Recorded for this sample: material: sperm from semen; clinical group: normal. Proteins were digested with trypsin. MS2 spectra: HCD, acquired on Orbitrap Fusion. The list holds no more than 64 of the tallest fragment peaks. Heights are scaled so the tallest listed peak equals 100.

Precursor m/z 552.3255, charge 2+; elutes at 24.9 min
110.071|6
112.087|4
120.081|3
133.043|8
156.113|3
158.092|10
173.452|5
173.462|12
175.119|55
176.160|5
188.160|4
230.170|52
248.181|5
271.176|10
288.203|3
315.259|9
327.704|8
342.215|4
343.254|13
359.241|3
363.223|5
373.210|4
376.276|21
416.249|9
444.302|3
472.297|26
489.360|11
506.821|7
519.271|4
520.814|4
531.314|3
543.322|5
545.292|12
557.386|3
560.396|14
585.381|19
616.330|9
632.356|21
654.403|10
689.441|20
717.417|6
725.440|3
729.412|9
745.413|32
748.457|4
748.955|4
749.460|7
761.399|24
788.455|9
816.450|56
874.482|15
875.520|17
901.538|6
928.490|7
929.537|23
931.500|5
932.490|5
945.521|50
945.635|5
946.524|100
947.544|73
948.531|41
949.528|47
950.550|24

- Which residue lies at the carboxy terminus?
  R, that is, arginine.

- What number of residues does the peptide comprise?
  7 residues long.

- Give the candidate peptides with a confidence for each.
  [+229.1629]-LEIC[+57.0215]ALR (fairly high)

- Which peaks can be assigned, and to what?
  112.087 = imm R-NH3; 133.043 = imm C(cam); 158.092 = y1-NH3; 175.119 = y1; 230.170 = intact tag; 271.176 = y2-NH3; 288.203 = y2; 315.259 = a1; 342.215 = y3-NH3; 343.254 = b1; 359.241 = y3; 444.302 = a2; 472.297 = b2; 519.271 = y4; 543.322 = p-H2O++; 557.386 = a3; 585.381 = b3; 632.356 = y5; 717.417 = a4; 745.413 = b4; 761.399 = y6; 788.455 = a5; 816.450 = b5; 901.538 = a6; 929.537 = b6

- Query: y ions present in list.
  y1, y2, y3, y4, y5 and y6.

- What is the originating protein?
  Exocyst complex component 2 (EXOC2, Q96KP1), residues 856 to 862 (other genes whose proteins hold it: 1).

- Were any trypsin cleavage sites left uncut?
  Zero.

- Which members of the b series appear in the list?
  b1, b2, b3, b4, b5 and b6.